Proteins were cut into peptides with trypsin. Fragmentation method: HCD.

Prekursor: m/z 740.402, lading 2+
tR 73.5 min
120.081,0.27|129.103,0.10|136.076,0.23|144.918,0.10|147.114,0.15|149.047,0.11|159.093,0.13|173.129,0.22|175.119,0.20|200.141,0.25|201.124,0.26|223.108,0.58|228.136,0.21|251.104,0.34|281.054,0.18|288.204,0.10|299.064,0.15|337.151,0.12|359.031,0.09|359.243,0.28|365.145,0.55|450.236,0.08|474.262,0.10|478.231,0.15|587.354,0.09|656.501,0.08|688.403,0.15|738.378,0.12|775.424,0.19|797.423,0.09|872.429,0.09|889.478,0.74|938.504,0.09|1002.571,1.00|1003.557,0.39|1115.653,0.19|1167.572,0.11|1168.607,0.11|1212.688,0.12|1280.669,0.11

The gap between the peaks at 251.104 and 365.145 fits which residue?
Observed difference: 114.041. Matching residue: asparagine (N). Residue mass: 114.043.

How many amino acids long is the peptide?
Length: 13 residues.

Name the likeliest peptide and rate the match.
1) SYNIINSTIDALR 90%

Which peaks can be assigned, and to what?
m/z 136.076: imm Y
m/z 175.119: y1
m/z 200.141: internal-NI-CO
m/z 223.108: a2
m/z 228.136: internal-NI
m/z 251.104: b2
m/z 288.204: y2
m/z 337.151: a3
m/z 359.243: y3
m/z 365.145: b3
m/z 450.236: a4
m/z 474.262: y4
m/z 478.231: b4
m/z 587.354: y5
m/z 688.403: y6
m/z 775.424: y7
m/z 889.478: y8
m/z 1002.571: y9
m/z 1115.653: y10

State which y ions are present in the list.
y1, y2, y3, y4, y5, y6, y7, y8, y9 and y10.

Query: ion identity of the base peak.
The peak at m/z 1002.571 is assigned to y9, which represents the last 9 residues (INSTIDALR), charge 1+.

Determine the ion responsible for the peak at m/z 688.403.
At m/z 688.403 the ion is y6, which denotes the last 6 residues (TIDALR), charge 1+.

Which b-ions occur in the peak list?
b2, b3 and b4.